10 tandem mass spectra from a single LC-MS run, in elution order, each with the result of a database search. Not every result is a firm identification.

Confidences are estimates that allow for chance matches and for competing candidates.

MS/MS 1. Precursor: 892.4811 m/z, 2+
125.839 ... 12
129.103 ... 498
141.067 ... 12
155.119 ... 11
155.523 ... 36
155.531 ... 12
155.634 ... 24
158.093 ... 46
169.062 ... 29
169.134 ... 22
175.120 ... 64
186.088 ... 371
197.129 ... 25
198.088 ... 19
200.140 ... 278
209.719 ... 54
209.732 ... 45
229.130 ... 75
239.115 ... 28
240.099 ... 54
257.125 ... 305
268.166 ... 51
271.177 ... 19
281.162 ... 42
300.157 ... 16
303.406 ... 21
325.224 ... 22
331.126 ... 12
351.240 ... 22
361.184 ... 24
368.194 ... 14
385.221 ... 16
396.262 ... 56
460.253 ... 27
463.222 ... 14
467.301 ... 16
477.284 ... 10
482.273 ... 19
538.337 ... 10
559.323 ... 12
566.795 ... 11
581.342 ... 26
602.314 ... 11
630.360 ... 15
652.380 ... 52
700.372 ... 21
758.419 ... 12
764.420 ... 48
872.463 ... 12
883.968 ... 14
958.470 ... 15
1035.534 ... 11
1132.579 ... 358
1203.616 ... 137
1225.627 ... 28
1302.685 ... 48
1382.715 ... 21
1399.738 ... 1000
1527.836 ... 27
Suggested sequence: NAAKPVAPYNQAVVADR
Est. probability: 0.99
Mods: none | Molecular formula: C78H126N24O24 | Source protein: RutC family protein UK114 (UK114, Q9V3W0) | Organism: Drosophila melanogaster
Peak annotations:
ion	m/z
a2	158.093
b2-NH3	169.062
internal PV-CO	169.134
y1	175.120
b2	186.088
internal PV	197.129
internal AK	200.140
a3	229.130
b3-H2O	239.115
b3-NH3	240.099
b3	257.125
internal PVA	268.166
internal AAK	271.177
internal KPV	325.224
y3	361.184
b4-NH3	368.194
b4	385.221
internal AKPV	396.262
y4	460.253
b5	482.273
y5	559.323
y10++	566.795
b6	581.342
y11++	602.314
y6	630.360
b7	652.380
y13++	700.372
y7	758.419
y14++	764.420
y8	872.463
precursor-NH3++	883.968
y9	1035.534
y10	1132.579
y11	1203.616
b12	1225.627
y12	1302.685
y13-NH3	1382.715
y13	1399.738
y14	1527.836

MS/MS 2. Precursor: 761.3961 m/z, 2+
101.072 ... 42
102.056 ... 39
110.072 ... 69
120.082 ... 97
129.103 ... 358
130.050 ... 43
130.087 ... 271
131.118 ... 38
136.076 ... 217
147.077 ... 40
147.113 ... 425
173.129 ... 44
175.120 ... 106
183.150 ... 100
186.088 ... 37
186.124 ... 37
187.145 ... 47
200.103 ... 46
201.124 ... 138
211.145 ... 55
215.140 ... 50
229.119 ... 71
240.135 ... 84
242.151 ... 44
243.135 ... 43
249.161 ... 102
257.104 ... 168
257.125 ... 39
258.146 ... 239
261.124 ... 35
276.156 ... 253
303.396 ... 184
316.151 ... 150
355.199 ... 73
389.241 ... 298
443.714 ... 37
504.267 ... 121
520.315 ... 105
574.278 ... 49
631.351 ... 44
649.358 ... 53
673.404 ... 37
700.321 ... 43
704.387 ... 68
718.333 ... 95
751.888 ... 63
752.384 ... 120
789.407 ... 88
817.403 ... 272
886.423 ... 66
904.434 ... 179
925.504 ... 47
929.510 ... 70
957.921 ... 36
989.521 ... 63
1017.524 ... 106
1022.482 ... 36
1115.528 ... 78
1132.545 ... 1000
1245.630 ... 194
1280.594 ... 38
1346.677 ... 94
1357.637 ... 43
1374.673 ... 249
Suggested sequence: RGISC(cam)GSVSLDLEK picked at isotope +1
Est. probability: 0.99
Mods: carbamidomethylation on C5 | Molecular formula: C62H109N19O23S | Source protein: Dihydrolipoyl dehydrogenase (Dld, Q9VVL7) | Organism: Drosophila melanogaster
Peak annotations:
ion	m/z
imm E	102.056
y1-H2O	129.103
y1-NH3	130.087
y1	147.113
internal IS-CO	173.129
internal IS	201.124
internal LE-CO	215.140
internal LD	229.119
internal LE	243.135
y2-H2O	258.146
y2	276.156
internal SLD	316.151
y3	389.241
b9-H2O++	443.714
y4	504.267
b5	574.278
b7-H2O	700.321
y6	704.387
b7	718.333
precursor-H2O++	751.888
precursor-NH3++	752.384
a8	789.407
b8	817.403
b9-H2O	886.423
b9	904.434
a10	989.521
b10	1017.524
b11-NH3	1115.528
b11	1132.545
b12	1245.630
y13-H2O	1346.677
b13-NH3	1357.637
b13	1374.673

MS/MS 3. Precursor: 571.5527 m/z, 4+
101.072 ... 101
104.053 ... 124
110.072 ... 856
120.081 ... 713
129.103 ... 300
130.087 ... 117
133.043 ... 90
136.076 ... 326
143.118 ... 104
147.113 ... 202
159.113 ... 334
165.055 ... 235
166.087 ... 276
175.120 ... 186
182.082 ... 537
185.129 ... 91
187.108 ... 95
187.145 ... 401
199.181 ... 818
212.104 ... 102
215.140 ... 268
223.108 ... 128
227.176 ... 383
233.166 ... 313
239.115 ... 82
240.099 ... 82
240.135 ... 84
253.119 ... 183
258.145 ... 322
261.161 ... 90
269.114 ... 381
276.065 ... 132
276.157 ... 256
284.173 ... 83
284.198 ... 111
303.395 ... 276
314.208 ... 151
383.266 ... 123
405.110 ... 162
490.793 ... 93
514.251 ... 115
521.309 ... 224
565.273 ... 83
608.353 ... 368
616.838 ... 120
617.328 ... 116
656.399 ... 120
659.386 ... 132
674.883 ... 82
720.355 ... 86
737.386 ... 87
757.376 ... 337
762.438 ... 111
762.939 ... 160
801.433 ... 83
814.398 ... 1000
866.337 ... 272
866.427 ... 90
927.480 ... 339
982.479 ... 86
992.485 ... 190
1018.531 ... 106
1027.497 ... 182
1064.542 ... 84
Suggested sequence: LLALGHHTPFMHIGPAHNYR picked at isotope +1
Est. probability: 0.90
Mods: none | Molecular formula: C105H156N32O24S
Peak annotations:
ion	m/z
imm M	104.053
imm H	110.072
imm F	120.081
imm Y	136.076
y1	175.120
a2	199.181
b2	227.176
y13+++	514.251
y12++	720.355
y6	757.376
y7	814.398
y8	927.480
y9	1064.542

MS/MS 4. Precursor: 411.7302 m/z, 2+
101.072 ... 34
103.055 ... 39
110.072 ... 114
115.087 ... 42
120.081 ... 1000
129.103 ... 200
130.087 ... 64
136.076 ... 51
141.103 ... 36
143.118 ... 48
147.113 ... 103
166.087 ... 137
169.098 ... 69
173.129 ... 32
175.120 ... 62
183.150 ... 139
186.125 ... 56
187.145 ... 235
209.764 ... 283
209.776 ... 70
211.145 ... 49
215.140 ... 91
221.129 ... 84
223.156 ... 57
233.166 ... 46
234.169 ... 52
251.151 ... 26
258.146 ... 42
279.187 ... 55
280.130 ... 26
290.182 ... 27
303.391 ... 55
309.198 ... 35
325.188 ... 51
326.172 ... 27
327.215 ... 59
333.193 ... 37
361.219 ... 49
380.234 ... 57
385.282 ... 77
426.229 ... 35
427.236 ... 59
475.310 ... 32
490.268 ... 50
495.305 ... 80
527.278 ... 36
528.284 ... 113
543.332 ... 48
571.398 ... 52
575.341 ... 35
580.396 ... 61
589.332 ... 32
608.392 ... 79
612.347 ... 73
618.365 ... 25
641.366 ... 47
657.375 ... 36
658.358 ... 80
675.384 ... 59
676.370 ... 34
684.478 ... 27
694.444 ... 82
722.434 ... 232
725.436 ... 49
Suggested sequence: FGKPINF
Est. probability: 0.75
Peak annotations:
ion	m/z
imm F	120.081
y1	166.087
y2	280.130
internal PIN	325.188
b3	333.193
y4	490.268
b5	543.332
y5	618.365
b6	657.375
y6-NH3	658.358
y6	675.384

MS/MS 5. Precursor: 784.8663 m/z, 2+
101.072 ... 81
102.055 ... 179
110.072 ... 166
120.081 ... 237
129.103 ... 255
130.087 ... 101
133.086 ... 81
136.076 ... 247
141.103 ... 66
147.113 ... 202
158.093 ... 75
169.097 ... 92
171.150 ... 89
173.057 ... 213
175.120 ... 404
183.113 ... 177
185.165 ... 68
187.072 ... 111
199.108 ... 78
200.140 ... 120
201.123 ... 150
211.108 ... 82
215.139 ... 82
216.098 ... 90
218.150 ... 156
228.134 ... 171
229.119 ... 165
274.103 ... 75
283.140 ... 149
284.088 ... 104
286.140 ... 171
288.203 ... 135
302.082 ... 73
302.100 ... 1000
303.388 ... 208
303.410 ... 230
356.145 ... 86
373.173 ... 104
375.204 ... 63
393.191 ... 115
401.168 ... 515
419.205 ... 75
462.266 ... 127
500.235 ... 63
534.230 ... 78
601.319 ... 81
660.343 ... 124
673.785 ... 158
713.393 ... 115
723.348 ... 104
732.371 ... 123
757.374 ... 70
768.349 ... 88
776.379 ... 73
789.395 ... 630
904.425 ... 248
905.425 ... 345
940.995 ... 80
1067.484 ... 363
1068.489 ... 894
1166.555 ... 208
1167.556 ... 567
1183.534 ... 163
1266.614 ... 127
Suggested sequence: DGEVVYDGPLESMR picked at isotope +2
Est. probability: 0.99
Mods: none | Molecular formula: C66H103N17O25S | Source protein: RE37995p (mIF2, Q8MS23) | Organism: Drosophila melanogaster
Peak annotations:
ion	m/z
imm E	102.055
imm Y	136.076
y1-NH3	158.093
b2	173.057
y1	175.120
a3	274.103
b3-H2O	284.088
internal GEV	286.140
b3	302.100
a4	373.173
y3	393.191
b4	401.168
b5	500.235
y6	732.371
y7	789.395
y8	904.425
y8 M+1	905.425
y9	1067.484
y9 M+1	1068.489
y10	1166.555
y10 M+1	1167.556

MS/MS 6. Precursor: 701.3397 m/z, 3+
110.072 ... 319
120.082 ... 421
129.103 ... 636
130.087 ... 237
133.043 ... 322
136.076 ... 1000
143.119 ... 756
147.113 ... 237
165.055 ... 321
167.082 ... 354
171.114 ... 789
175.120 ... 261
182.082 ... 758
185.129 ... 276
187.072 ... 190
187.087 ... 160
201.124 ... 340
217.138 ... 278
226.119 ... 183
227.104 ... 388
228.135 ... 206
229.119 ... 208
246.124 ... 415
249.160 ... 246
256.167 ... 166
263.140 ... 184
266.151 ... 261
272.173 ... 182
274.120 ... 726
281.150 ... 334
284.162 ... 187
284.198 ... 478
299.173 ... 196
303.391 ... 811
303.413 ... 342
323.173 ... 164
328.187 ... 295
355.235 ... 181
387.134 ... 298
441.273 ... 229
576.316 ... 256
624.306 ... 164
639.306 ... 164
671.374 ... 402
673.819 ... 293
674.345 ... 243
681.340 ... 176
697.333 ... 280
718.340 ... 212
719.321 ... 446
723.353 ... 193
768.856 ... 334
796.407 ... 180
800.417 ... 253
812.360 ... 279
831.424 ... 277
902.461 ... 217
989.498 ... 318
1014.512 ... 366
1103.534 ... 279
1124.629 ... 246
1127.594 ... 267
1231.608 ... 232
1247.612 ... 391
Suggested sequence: AVLANPEC(cam)PPQIDW(ox)ANYK
Est. probability: 0.35
Peak annotations:
ion	m/z
y1-H2O	129.103
y1-NH3	130.087
imm C(cam)	133.043
imm Y	136.076
a2	143.119
y1	147.113
b2	171.114
b3	284.198
internal LAN	299.173
internal PPQ	323.173
b4	355.235
internal PEC(cam)	387.134
y10++	624.306
y5	697.333
y6	812.360
y10	1247.612

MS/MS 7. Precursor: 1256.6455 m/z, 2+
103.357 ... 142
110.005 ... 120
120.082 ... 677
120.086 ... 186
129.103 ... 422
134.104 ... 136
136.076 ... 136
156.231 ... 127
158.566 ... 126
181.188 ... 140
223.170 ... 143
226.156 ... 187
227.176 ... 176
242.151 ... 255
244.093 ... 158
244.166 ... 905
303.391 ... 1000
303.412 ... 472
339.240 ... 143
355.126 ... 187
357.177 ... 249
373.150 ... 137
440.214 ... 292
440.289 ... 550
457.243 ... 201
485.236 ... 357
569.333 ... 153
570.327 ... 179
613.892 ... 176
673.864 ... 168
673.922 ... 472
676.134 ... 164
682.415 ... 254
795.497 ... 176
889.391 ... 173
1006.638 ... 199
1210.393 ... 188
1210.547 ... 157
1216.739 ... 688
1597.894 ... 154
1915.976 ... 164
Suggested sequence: IQGDAIC(cam)MGGYEPNPILLEPVPK picked at isotope +1
Est. probability: 0.90
Mods: carbamidomethylation on C7 | Molecular formula: C112H179N27O34S2
Peak annotations:
ion	m/z
y1-H2O	129.103
imm Y	136.076
y2-H2O	226.156
b2	242.151
internal GDA	244.093
y2	244.166
internal GDAI	357.177
y4	440.289
a5	457.243
b5	485.236
y5	569.333
y6	682.415
y7	795.497
b8	889.391
y11	1216.739

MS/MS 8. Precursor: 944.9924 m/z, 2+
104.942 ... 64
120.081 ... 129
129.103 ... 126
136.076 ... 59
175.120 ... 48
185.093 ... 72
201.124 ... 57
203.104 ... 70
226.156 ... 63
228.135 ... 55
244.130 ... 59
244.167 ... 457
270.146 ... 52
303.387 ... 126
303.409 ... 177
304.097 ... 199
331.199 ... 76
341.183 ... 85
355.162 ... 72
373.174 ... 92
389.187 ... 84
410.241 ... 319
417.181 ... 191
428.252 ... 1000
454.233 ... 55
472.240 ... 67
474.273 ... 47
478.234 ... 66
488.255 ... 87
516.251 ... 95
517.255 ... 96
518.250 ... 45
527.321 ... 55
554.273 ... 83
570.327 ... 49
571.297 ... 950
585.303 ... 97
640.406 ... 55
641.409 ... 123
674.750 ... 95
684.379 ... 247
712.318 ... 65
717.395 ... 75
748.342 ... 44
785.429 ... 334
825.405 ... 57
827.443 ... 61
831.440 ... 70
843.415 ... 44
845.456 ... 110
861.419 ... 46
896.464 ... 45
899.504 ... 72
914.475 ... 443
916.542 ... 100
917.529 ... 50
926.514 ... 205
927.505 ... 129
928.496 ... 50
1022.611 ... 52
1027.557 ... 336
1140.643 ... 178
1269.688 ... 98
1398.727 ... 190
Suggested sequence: TTSTVEELLETIPNNAR picked at isotope +1
Est. probability: 0.99
Mods: none | Molecular formula: C79H134N22O31 | Source protein: glycerol kinase (Gk1, Q9W0U0) | Organism: Drosophila melanogaster
Peak annotations:
ion	m/z
y1	175.120
b2-H2O	185.093
b2	203.104
b4-H2O	373.174
b5-H2O	472.240
y5-NH3	554.273
y5	571.297
y6	684.379
b7	748.342
y7	785.429
b8-H2O	843.415
b8	861.419
y8-H2O	896.464
y8	914.475
y9	1027.557
y10	1140.643
y11	1269.688
y12	1398.727

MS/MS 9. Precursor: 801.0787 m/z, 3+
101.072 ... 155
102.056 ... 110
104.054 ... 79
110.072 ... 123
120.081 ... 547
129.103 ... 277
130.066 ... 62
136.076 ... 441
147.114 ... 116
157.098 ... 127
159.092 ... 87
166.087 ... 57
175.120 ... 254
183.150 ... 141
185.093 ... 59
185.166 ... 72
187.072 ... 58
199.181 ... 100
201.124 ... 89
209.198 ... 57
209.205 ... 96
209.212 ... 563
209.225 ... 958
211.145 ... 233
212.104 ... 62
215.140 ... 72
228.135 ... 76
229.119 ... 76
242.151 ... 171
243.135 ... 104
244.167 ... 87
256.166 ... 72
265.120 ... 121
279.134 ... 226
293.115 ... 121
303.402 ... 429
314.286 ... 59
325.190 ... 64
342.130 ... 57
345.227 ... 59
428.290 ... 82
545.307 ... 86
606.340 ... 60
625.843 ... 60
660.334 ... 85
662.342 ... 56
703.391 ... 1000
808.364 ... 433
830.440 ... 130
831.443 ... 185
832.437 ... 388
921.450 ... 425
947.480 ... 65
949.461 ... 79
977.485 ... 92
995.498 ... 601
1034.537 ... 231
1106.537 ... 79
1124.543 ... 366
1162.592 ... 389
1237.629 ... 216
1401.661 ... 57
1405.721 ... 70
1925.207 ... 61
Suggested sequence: FRYPEDILQLEYEPNFAVR picked at isotope +2
Est. probability: 0.99
Mods: none | Molecular formula: C112H163N27O32
Peak annotations:
ion	m/z
imm Q	101.072
imm E	102.056
imm F	120.081
imm Y	136.076
y1	175.120
internal DI-CO	201.124
internal PN	212.104
internal LE-CO	215.140
internal DI	229.119
internal LQ	242.151
internal LE	243.135
internal EY-CO	265.120
internal EY	293.115
internal PED	342.130
y3	345.227
y5	606.340
y6	703.391
b6	808.364
y7	832.437
b7	921.450
y8-H2O	977.485
y8	995.498
b8	1034.537
y9-H2O	1106.537
y9	1124.543
b9	1162.592
y10	1237.629

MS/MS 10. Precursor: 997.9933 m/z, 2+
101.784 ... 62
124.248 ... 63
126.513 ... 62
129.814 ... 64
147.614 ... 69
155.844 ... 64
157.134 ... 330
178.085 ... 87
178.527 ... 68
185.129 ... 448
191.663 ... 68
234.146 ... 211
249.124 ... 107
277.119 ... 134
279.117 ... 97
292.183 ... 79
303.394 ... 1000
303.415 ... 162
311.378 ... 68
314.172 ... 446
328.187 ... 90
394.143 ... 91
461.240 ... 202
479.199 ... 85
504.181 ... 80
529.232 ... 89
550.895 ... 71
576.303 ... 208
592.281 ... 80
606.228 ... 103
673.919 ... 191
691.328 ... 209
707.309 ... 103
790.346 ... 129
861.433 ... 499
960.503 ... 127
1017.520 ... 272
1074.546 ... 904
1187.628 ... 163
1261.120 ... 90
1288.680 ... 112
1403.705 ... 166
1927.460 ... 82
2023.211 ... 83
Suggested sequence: AIEFMDTIGGVGIDNEVSK
Est. probability: 0.99
Mods: none | Molecular formula: C86H139N21O31S | Source protein: Dihydrolipoyl dehydrogenase (Dld, Q9VVL7) | Organism: Drosophila melanogaster
Peak annotations:
ion	m/z
a2	157.134
b2	185.129
y2	234.146
internal EF-CO	249.124
internal EF	277.119
internal FM	279.117
b3	314.172
internal FMD	394.143
b4	461.240
y5	576.303
b5	592.281
y6	691.328
b6	707.309
b7-H2O	790.346
y8	861.433
y9	960.503
y10	1017.520
y11	1074.546
y12	1187.628
y13	1288.680
y14	1403.705

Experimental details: Species sampled: Drosophila melanogaster. The study maps mitochondrial protein methylation in Drosophila larvae using stable isotope labelling of amino acids in flies (methyl-SILAF) on holidic food. These runs appear to test whether folate species contribute methyl groups to proteins: larvae were fed heavy-labelled serine and total lysates were compared with a background run. Protease used: trypsin. Fragmentation mode: HCD.